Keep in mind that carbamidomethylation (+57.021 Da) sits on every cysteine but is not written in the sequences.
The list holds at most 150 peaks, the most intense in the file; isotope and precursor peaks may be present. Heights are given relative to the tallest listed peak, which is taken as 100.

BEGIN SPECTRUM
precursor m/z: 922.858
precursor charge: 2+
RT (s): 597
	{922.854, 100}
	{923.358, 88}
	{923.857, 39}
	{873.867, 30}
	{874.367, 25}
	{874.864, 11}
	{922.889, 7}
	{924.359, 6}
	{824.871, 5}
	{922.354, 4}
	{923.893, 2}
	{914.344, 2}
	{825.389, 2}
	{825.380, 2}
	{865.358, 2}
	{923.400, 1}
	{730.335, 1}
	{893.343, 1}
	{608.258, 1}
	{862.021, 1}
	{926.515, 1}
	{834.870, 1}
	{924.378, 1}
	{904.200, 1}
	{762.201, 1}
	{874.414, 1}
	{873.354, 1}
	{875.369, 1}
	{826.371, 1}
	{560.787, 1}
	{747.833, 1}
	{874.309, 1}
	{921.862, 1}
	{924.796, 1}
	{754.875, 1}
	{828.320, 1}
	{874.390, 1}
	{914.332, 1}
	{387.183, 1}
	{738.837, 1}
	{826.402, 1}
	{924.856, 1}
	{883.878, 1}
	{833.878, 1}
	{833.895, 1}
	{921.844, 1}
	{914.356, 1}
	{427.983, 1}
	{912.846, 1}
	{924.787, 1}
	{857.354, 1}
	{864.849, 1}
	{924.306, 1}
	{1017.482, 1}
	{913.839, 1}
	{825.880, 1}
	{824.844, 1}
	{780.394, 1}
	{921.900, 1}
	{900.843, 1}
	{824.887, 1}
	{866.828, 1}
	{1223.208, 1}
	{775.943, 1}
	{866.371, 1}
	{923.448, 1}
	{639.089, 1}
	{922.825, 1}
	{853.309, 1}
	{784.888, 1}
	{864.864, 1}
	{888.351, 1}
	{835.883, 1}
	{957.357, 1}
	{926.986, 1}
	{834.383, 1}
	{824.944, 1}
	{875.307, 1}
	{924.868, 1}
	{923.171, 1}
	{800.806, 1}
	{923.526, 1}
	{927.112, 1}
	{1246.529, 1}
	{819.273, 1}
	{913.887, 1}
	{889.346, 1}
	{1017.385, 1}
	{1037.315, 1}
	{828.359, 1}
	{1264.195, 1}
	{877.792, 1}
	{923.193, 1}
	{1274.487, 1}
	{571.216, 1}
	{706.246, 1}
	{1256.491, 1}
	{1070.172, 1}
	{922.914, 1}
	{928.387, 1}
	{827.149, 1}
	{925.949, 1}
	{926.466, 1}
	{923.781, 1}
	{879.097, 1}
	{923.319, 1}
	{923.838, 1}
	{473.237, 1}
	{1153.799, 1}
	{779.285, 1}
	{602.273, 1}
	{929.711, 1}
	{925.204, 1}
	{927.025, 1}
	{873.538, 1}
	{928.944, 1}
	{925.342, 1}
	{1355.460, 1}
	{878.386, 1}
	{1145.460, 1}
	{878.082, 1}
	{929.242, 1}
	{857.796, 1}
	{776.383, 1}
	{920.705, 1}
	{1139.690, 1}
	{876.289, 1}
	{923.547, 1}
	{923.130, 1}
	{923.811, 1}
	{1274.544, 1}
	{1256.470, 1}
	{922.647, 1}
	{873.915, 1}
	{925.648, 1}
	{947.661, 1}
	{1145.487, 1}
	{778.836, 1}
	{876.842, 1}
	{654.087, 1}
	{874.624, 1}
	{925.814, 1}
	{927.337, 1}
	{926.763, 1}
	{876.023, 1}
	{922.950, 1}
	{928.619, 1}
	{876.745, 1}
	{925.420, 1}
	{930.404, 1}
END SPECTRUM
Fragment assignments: 571.216 [y4], 828.320 [y6], 957.357 [y7], 608.258 [b4], 888.351 [b6], 1017.385 [b7], 1145.460 [b8], 1274.487 [b9], 387.183 [y3-NH3], 473.237 [y4-H3PO4], 602.273 [y5-H3PO4], 730.335 [y6-H3PO4], 1256.491 [b9-H2O], 800.806 [b12-H3PO4^2], 873.867 [p-H3PO4^2], 914.344 [p-NH3^2], 922.854 [p^2], 874.367 [p-H3PO4^2 M+1]
Sequence: RRS(+79.97)QS(+79.97)IEQES(+79.97)QEK (confidence 30%); other (confidence 70%)

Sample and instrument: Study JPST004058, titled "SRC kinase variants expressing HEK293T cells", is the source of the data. Organism of origin: Homo sapiens. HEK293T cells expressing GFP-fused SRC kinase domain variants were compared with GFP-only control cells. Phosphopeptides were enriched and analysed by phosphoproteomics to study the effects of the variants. Conditions of this sample: strain: HEK293T; material: cell lysate; extract: TiO2 phosphopeptide enrichment. Proteolytic enzyme: trypsin.